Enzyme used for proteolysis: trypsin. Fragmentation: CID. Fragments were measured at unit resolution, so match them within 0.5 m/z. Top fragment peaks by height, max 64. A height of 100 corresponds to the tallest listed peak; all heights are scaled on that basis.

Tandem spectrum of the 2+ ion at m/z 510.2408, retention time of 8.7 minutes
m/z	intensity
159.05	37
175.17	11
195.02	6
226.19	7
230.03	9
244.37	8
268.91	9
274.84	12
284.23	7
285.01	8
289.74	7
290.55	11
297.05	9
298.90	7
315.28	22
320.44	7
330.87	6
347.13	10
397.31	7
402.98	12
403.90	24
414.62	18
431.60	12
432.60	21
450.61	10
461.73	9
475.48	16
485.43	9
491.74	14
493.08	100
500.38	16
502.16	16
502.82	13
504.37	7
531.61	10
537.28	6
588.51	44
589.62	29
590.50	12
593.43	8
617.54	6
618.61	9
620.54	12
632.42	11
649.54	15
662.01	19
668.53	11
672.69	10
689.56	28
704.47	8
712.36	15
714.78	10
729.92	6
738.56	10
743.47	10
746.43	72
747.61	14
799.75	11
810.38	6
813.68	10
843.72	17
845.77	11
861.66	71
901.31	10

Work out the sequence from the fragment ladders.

The precursor ion (m/z 510.2408, charge 2+) has a neutral mass of 1018.467 Da.

y-ion series, C-terminus onward, starting at 19.018 (water plus a proton):
y1 175.17: +156.15 = R
y ion 531.61: +356.44 = unidentified residues
y ion 588.51: +56.90 = G
y ion 689.56: +101.05 = T
y ion 746.43: +56.87 = G
y ion 861.66: +115.23 = D
From the last y ion to the intact peptide (MH+): 157.81 = a mass that would fit A + S, or G + T

b ladder, starting at 1.007 for a proton, read from the N-terminus:
b2 159.05: +158.04 = a mass that would fit A + S, or G + T
b ion 617.54: +458.49 = unidentified residues
Subtract the last b ion from the whole peptide (MH+, less water): 383.92 = unidentified residues

Given the precursor mass, the b ion at 617.54 and the y ion at 531.61 break bonds that are 128.67 apart: K/Q
Given the precursor mass, the b ion at 617.54 and the y ion at 175.17 break bonds that are 227.77 apart: a mass that would fit D + L/I, or E + V, or M + P, or N + N

The steps fix {158.04}DGTG(K/Q){227.77}R, where a mass stands for residues that they leave open.

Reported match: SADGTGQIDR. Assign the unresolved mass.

The gap of 158.04 is SA, calculated 158.069.
The gap of 227.77 is ID, calculated 228.111.
Peptide mass: 1018.468 Da (calculated).

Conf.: 99%
What each peak is: 159.05: b2, 175.17: y1, 431.60: y8^2, 531.61: y4, 588.51: y5, 617.54: b7, 689.56: y6, 746.43: y7, 747.61: y7 M+1, 861.66: y8